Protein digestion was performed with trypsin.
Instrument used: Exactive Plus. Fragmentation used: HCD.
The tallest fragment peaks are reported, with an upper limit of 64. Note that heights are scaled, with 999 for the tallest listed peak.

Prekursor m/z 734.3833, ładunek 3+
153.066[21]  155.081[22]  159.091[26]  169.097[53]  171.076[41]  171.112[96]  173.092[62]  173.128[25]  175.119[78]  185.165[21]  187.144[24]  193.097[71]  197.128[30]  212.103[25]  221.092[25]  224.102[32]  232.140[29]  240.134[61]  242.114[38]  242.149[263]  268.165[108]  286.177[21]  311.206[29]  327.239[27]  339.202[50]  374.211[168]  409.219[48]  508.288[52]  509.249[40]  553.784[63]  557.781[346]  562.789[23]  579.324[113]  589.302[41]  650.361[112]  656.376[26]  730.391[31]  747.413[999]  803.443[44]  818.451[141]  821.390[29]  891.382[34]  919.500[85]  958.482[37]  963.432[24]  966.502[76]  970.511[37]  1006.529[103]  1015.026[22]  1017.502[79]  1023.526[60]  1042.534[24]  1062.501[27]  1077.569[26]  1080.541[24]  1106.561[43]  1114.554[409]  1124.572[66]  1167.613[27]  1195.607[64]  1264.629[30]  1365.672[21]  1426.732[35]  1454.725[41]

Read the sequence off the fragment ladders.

Neutral precursor mass: 2200.128 Da, from m/z 734.3833 at charge 3+.

y series, C-terminal end first, starting from the mass of water plus a proton (19.018):
y1 175.119: +156.101 = R
y3 409.219: +234.100 = a gap that may be A + Y, or F + S, or H + P (this step gives no order)
y4 508.288: +99.069 = V
y5 579.324: +71.036 = A
y6 650.361: +71.037 = A
y7 747.413: +97.052 = P
y8 818.451: +71.038 = A
y9 919.500: +101.049 = T
y10 1006.529: +87.029 = S
y11 1077.569: +71.040 = A
The gap from the last y ion to the whole peptide (MH+) is 1123.57, which corresponds to a stretch of undetermined residues

b-ion ladder, read starting at the N-terminus, from a single proton (1.007):
b2 173.092: +172.085 = a gap that may be A + T (this step gives no order)
b3 286.177: +113.085 = L/I
b 656.376: +370.199 = a stretch of undetermined residues
b 803.443: +147.067 = F
b 966.502: +163.059 = Y
b 1023.526: +57.024 = G
b 1124.572: +101.046 = T
b 1195.607: +71.035 = A
b 1454.725: +259.118 = a gap that may be C(+57.02) + V, or K + M, or M + Q (this step gives no order)

From these steps alone: [172.085]L[370.199]FYGTASTAPAAV[234.100]R. Mass does not tell L from I, so L stands for either.

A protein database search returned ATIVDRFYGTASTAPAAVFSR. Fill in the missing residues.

AT weighs 172.085, for the gap of 172.085.
VDR weighs 370.196, for the gap of 370.199.
FS weighs 234.100, for the gap of 234.100.
The whole peptide comes to 2200.128 Da, against 2200.128 measured.

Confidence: high
Peak labels: y7 (747.413); internal AAV (242.149); y7++ (374.211); y8 (818.451); y5 (579.324); y6 (650.361); b3-H2O (268.165); y10 (1006.529); internal AV (171.112); y9 (919.500); y1 (175.119); b8 (966.502); internal YG-CO (193.097); b10 (1124.572); b11 (1195.607); b10-H2O++ (553.784); b2 (173.092); internal APA (240.134); b9 (1023.526); internal AP (169.097); y4 (508.288); internal PAAV (339.202); y3 (409.219); b7 (803.443); b10-H2O (1106.561); b11-H2O++ (589.302); b14 (1454.725); y18++ (958.482); a14 (1426.732); y7-NH3 (730.391); b12-H2O (1264.629); a11 (1167.613); b6 (656.376); y11 (1077.569); internal YG (221.092); b10++ (562.789); y19++ (1015.026); b2-H2O (155.081); b3 (286.177); b13-H2O (1365.672)